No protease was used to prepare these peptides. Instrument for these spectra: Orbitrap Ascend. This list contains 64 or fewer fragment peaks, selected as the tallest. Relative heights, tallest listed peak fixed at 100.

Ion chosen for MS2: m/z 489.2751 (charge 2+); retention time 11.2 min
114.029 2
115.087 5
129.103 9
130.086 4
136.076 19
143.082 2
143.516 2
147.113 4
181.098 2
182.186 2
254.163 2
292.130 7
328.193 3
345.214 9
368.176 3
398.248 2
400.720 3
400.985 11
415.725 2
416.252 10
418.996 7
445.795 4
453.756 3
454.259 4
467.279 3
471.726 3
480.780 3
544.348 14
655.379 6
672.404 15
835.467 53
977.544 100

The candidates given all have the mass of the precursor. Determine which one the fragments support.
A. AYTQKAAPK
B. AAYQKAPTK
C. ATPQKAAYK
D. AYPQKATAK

Answer: B (AAYQKAPTK).

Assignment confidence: 0.99
What each peak is: a2 = 115.087; y1-H2O = 129.103; y1-NH3 = 130.086; imm(Y) = 136.076; b2 = 143.082; y1 = 147.113; int. YQ = 292.130; y3 = 345.214; y4 = 416.252; y8 2+ = 453.756; y5 = 544.348; y6-NH3 = 655.379; y6 = 672.404; y7 = 835.467; p = 977.544